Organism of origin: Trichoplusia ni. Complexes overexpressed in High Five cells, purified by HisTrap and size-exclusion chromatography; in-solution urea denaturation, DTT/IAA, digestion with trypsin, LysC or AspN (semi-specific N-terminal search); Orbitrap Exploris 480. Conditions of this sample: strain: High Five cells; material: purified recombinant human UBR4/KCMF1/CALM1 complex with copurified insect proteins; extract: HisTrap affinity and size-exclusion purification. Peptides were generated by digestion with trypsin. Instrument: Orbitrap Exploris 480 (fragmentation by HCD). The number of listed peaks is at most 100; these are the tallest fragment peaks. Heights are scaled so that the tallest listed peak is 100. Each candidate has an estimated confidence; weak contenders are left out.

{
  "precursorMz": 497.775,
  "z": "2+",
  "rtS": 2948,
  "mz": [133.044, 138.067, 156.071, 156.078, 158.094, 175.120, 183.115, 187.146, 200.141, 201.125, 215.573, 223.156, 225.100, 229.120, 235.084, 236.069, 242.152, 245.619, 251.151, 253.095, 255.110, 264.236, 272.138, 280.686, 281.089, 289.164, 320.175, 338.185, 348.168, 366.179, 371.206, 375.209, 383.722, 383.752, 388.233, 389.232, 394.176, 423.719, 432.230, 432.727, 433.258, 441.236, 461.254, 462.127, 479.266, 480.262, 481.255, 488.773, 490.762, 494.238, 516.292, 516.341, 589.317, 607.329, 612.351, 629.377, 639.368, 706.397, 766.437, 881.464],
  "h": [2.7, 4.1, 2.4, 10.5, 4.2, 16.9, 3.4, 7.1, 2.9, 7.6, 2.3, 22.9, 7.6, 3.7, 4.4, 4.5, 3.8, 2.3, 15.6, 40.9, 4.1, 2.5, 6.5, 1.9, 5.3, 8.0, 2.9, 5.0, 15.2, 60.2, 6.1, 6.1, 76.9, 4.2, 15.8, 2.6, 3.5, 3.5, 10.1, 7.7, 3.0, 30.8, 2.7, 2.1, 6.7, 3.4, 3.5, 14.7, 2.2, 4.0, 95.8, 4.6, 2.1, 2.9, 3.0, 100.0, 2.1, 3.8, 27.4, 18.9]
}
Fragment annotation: 158.094 = y1-NH3, 175.120 = y1, 201.125 = a2, 223.156 = int HI-CO, 225.100 = int DH-CO, 229.120 = b2, 242.152 = int IQ, 251.151 = int HI, 253.095 = int DH, 272.138 = y2-NH3, 289.164 = y2, 338.185 = a3, 348.168 = b3-H2O, 366.179 = b3, 371.206 = y3-NH3, 375.209 = y6-NH3^2, 383.722 = y6^2, 388.233 = y3, 432.230 = y7-H2O^2, 432.727 = y7-NH3^2, 441.236 = y7^2, 461.254 = b4-H2O, 479.266 = b4, 488.773 = precursor-H2O^2, 494.238 = int DHIQ, 516.292 = y4, 589.317 = b5-H2O, 607.329 = b5, 612.351 = y5-NH3, 629.377 = y5, 706.397 = b6, 766.437 = y6, 881.464 = y7
Possible identities:
* IDHIQVNR, 0.99
Cleavages seen: 7 of 7 | From protein: Large ribosomal subunit protein uL22 (LOC113503318, A0A7E5WJV7) | Location: 114-121 | Neutral mass: 993.535 Da | Specificity: one end was not made by the enzyme | Stretches of unproven order: none